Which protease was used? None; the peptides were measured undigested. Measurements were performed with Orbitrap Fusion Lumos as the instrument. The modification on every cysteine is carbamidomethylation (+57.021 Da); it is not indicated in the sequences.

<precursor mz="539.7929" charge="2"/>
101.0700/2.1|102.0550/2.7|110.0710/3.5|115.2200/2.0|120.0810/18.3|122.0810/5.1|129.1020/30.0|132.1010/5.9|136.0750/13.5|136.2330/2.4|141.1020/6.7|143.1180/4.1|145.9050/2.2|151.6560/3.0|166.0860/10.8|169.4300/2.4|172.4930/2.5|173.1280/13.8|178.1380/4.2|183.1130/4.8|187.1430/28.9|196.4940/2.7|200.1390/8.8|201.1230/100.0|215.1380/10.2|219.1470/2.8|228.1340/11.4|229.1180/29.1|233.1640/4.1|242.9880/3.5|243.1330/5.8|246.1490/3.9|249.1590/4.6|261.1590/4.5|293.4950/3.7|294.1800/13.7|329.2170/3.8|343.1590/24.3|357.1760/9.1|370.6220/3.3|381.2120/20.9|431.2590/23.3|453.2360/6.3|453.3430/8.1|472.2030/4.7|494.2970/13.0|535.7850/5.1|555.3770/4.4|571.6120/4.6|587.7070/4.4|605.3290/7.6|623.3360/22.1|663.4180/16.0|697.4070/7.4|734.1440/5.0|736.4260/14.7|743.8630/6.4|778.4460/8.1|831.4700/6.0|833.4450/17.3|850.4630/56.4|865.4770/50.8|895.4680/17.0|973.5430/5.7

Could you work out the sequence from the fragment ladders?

The precursor appears at m/z 539.7929 with charge 2+; its neutral mass is 1077.571 Da.

The y series is read from the C-terminus and starts from water plus a proton (19.018):
y1 166.0860: +147.0682 = F
y2 294.1800: +128.0940 = K
y3 381.2120: +87.0320 = S
y4 494.2970: +113.0850 = L/I
y5 623.3360: +129.0390 = E
y6 736.4260: +113.0900 = L/I
y7 850.4630: +114.0370 = N
Remaining mass between the last y ion and MH+: 228.12 = a gap that could be D + L/I, or E + V

b-ion series, N-terminus onward, starting at 1.007 (a proton):
b2 229.1180: +228.1107 = a gap that could be D + L/I, or E + V, or M + P
b3 343.1590: +114.0410 = N

Result: <228.1107>NLELSKF, incomplete where a mass is shown. Each L may be isoleucine.

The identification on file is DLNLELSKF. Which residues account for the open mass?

DL accounts for the 228.1107 gap (calc. 228.111).
Peptide mass: 1077.571 Da (calculated).

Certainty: 99%
Explained peaks: imm. E (102.0550) | imm. F (120.0810) | y1 (166.0860) | int LN-CO (200.1390) | a2 (201.1230) | int LE-CO (215.1380) | int LN (228.1340) | b2 (229.1180) | int LE (243.1330) | y2 (294.1800) | int LSK (329.2170) | b3 (343.1590) | int NLE (357.1760) | y3 (381.2120) | y4 (494.2970) | y5-H2O (605.3290) | y5 (623.3360) | y6 (736.4260) | y7-NH3 (833.4450) | y7 (850.4630)